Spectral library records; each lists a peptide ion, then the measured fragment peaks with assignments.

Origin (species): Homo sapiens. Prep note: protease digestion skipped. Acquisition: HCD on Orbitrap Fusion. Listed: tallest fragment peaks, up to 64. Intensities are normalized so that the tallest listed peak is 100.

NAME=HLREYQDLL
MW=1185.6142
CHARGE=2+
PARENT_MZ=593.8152
| m/z | Abund | ion |
| :-: | :-: | :-: |
| 86.096 | 34 | Imm-L/I |
| 91.057 | 8 |  |
| 101.071 | 3 | Imm-Q |
| 110.071 | 42 | Imm-H |
| 120.081 | 4 |  |
| 129.102 | 8 |  |
| 132.102 | 8 | y1 |
| 136.075 | 8 | Imm-Y |
| 167.055 | 5 |  |
| 173.481 | 8 |  |
| 178.133 | 3 |  |
| 201.123 | 7 |  |
| 219.134 | 3 |  |
| 221.084 | 3 |  |
| 223.155 | 12 | a2 |
| 239.095 | 14 |  |
| 245.186 | 4 | y2 |
| 251.150 | 13 | b2 |
| 253.166 | 5 |  |
| 254.653 | 4 |  |
| 268.650 | 5 | b4++ |
| 285.010 | 23 |  |
| 299.061 | 15 |  |
| 303.019 | 3 |  |
| 336.185 | 5 |  |
| 355.070 | 70 |  |
| 358.695 | 7 |  |
| 371.101 | 3 |  |
| 373.080 | 7 |  |
| 400.214 | 7 |  |
| 407.252 | 4 | b3 |
| 414.212 | 13 | b6++ |
| 418.995 | 5 |  |
| 462.723 | 4 | b7-H2O++ |
| 463.213 | 8 | b7-NH3++ |
| 471.725 | 100 | b7++ |
| 508.303 | 3 | a4 |
| 514.270 | 10 |  |
| 519.266 | 6 | b4-NH3 |
| 519.757 | 3 | b8-NH3++ |
| 528.267 | 27 | b8++ |
| 536.295 | 5 | b4 |
| 548.252 | 3 |  |
| 576.743 | 4 |  |
| 584.810 | 5 | precursor-H2O++ |
| 620.312 | 3 |  |
| 662.362 | 3 |  |
| 671.363 | 7 | a5 |
| 690.359 | 3 |  |
| 692.299 | 8 |  |
| 699.357 | 11 | b5 |
| 716.383 | 5 |  |
| 733.396 | 5 |  |
| 799.418 | 6 | a6 |
| 805.384 | 16 |  |
| 827.417 | 8 | b6 |
| 870.457 | 8 |  |
| 918.465 | 3 | y7-H2O |
| 925.415 | 6 | b7-NH3 |
| 936.477 | 12 | y7 |
| 942.442 | 51 | b7 |
| 972.490 | 3 |  |
| 1049.562 | 10 | y8 |
| 1055.524 | 7 | b8 |
Estimated probability: 99%